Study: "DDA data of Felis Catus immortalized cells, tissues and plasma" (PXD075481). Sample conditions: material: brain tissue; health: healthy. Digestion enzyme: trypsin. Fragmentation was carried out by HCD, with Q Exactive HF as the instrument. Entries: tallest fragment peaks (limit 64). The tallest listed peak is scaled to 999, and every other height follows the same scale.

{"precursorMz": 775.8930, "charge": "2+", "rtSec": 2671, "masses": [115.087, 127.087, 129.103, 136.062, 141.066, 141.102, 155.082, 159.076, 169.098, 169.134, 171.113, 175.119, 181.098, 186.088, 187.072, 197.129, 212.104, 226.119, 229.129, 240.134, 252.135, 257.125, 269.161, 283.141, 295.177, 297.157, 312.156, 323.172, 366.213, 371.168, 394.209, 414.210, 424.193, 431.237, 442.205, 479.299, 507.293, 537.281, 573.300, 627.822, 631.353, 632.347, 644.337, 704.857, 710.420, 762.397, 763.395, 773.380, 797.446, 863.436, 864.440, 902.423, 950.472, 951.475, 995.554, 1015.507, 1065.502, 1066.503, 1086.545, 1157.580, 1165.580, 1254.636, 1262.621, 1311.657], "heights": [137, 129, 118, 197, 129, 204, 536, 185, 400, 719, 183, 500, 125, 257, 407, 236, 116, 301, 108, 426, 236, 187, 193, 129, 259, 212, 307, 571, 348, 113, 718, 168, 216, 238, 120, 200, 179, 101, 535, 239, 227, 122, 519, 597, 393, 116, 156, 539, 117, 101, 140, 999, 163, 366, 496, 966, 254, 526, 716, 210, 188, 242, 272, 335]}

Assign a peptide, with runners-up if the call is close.
1. AAPGPAALEEAPTAER: near certain

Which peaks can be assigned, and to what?
902.423 is y8 | 1015.507 is y9 | 394.209 is b5 | 1086.545 is y10 | 704.857 is y14(2+) | 323.172 is int(APGP) | 773.380 is y7 | 155.082 is int(PG) | 573.300 is y5 | 644.337 is y6 | 175.119 is y1 | 240.134 is b3 | 169.098 is int(AP) | 366.213 is a5 | 1311.657 is y13 | 226.119 is int(APG) | 1254.636 is y12 | 627.822 is y12(2+) | 252.135 is int(PGP) | 631.353 is b8-18 | 297.157 is b4 | 1157.580 is y11 | 141.102 is int(AP-28) | 269.161 is a4 | 507.293 is int(PGPAAL) | 115.087 is a2 | 127.087 is int(PG-28)

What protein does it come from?
Unc-13 homolog A (UNC13A, A0ABI7YRG9), residues 424 to 439.

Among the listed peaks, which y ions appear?
y1, y5, y6, y7, y8, y9, y10, y11, y12, y13 and y14.